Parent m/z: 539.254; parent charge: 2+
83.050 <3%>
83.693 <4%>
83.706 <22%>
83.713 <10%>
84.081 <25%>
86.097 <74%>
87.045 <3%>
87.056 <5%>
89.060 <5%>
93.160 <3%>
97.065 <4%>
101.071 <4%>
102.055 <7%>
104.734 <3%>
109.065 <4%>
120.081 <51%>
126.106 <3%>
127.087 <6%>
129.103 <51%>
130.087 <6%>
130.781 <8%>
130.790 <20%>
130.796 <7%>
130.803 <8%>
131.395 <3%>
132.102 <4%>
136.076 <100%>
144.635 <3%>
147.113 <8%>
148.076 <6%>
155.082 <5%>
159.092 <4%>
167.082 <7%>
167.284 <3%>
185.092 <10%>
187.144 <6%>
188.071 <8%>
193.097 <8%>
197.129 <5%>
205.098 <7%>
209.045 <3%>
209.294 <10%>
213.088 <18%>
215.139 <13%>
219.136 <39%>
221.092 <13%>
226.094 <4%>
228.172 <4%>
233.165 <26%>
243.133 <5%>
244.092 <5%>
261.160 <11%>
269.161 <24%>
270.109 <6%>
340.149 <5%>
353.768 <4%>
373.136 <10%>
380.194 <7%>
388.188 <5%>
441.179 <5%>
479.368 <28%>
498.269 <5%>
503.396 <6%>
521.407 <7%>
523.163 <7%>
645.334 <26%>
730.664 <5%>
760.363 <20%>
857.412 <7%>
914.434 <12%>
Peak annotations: 132.102 = y1 +L, 269.161 = y2 +H, 498.269 = y4 +TQ, 645.334 = y5 +F, 760.363 = y6 +D, 857.412 = y7 +P, 914.434 = y8 +G, 221.092 = b2 +YG, 380.194 = y3-17, 193.097 = a2, 127.087 = internal-GP-28, 155.082 = internal-GP, 185.092 = internal-PD-28, 213.088 = internal-PD, 270.109 = internal-GPD, 86.097 = imm. L/I, 101.071 = imm. Q, 120.081 = imm. F, 136.076 = imm. Y
Possible identities:
* YGPDFTQHL (99%)
Mods: none
Formula: C50H68N12O15
Backbone bonds with an ion: 7 of 8
Protein match: Tumor necrosis factor alpha-induced protein 8-like protein 2 (TNFAIP8L2, Q6P589)
Protein's organism: Homo sapiens
Precursor neutral mass: 1076.493 Da
Order not shown by the fragments: T6-Q7

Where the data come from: The specimen is from Homo sapiens. Conditions of this sample: material: leukemic blasts; clinical group: acute myeloid leukemia; extract: MHC class I peptides. Keep in mind that nobody digested this sample with a protease before measuring it. Acquired on Q Exactive HF.